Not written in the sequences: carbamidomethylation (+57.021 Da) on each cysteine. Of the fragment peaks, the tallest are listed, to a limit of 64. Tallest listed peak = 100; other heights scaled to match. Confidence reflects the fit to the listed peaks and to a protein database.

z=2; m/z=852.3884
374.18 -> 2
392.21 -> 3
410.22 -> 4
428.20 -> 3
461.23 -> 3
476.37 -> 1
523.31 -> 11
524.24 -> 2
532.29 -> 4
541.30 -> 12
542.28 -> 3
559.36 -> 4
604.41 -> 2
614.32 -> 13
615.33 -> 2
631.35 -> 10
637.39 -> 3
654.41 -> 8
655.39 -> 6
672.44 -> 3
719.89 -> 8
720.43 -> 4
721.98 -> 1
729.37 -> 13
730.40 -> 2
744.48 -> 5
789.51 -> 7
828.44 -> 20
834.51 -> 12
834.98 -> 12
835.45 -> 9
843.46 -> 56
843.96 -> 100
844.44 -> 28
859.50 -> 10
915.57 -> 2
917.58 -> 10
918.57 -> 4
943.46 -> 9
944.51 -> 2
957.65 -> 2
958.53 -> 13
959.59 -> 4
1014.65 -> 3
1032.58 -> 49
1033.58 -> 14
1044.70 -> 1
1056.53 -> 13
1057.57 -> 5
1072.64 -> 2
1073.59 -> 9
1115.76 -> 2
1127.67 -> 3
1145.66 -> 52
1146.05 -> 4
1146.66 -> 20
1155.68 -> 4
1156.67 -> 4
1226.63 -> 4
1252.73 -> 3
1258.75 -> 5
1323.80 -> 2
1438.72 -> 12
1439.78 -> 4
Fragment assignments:
* 614.32 = y(5)
* 729.37 = y(6)
* 828.44 = y(7)
* 943.46 = y(8)
* 1056.53 = y(9)
* 1155.68 = y(10)
* 1226.63 = y(11)
* 1438.72 = y(13)
* 719.89 = y(13)^2+
* 461.23 = b(4)-NH3
* 532.29 = b(5)-NH3
* 631.35 = b(6)-NH3
* 744.48 = b(7)-NH3
* 859.50 = b(8)-NH3
* 958.53 = b(9)-NH3
* 1072.64 = b(10)-H2O
* 1073.59 = b(10)-NH3
* 843.46 = p-H2O^2+
* 615.33 = y(5) isotope
* 730.40 = y(6) isotope
* 944.51 = y(8) isotope
* 959.59 = b(9)-NH3 isotope
* 1057.57 = y(9) isotope
* 1439.78 = y(13) isotope
Sequence: QHPDAVLDVN(+0.98)GYCSK
Confidence in the match: highly likely, 95%
Lower-ranked matches: none
Modifications: deamidation on N10
Chemical formula: C72H110N20O26S
Calculated monoisotopic mass: 1702.7621 Da
Precursor error: +0.1 ppm
Matched intensity: 35%
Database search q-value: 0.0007
Neutral mass: 1702.762 Da
Stretches of unproven order: Q1-H2, P3-D4, G11-K15

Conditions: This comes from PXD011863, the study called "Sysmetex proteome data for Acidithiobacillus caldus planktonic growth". Sampled organism(s): Acidithiobacillus caldus. Part of a biomining project studying planktonic and mineral-attached (biofilm) cells of acidophilic bacteria during chalcopyrite bioleaching, alone or in combinations and inoculation orders. This dataset holds proteomes of planktonic Acidithiobacillus caldus cells. Proteins were cut into peptides with trypsin. Data were collected on LTQ Orbitrap Elite. The fragment scans are low resolution (about ±0.5 m/z).